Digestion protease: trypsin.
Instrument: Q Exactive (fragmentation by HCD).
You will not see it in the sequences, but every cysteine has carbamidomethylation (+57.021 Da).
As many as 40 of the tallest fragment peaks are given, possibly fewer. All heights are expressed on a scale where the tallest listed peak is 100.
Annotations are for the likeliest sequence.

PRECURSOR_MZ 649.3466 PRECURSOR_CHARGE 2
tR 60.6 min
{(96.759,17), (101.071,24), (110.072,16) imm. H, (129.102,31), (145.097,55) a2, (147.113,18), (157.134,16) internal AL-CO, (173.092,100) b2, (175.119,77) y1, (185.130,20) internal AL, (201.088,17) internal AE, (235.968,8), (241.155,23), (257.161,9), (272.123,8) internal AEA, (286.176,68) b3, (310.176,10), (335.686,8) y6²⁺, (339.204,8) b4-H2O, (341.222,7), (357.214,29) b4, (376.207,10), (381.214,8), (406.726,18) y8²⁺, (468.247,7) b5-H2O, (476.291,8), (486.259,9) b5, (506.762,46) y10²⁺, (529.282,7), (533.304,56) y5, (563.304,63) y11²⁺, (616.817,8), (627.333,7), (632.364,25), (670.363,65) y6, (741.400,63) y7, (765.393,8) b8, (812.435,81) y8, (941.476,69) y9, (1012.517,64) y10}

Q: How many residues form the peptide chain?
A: It has 13 residues.

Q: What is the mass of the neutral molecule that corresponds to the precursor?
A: 1296.679 Da, where the mass equals 2 times (m/z − 1.00728).

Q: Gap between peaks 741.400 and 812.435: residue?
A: Between the peaks lies a gap of 71.035, matching alanine (A), for which the residue mass is 71.037.

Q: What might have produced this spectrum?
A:
1. TALAEAAHGTVTR [0.99]

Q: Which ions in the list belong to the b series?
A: b2, b3, b4, b5 and b8.

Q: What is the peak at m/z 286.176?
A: The peak at m/z 286.176 is assigned to b3, which represents the first 3 residues (TAL), charge 1+.